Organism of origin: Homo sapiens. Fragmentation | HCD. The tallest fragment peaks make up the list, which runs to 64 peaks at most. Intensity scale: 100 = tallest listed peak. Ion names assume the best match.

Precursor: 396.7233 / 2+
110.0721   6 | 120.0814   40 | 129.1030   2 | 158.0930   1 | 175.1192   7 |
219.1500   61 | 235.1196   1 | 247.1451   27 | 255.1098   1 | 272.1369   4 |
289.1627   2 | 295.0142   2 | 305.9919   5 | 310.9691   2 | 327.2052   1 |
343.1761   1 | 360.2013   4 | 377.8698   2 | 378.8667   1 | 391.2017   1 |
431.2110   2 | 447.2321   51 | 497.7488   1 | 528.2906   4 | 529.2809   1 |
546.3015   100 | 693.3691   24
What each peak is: {"120.0814": "immonium F", "158.0930": "y1-NH3+", "175.1192": "y1+", "219.1500": "a2+", "247.1451": "b2+", "272.1369": "y2-NH3+", "289.1627": "y2+", "343.1761": "y3-NH3+", "360.2013": "y3+", "447.2321": "y4+", "528.2906": "y5-H2O+", "546.3015": "y5+", "693.3691": "y6+"}
Match: VFVSANR
Est. probability: 99%
Next best: none
Elemental formula: C35H57N11O10
Mass error: +3.9 ppm
Share of listed intensity explained: 92%
Organism: Homo sapiens
Observed mass: 791.432 Da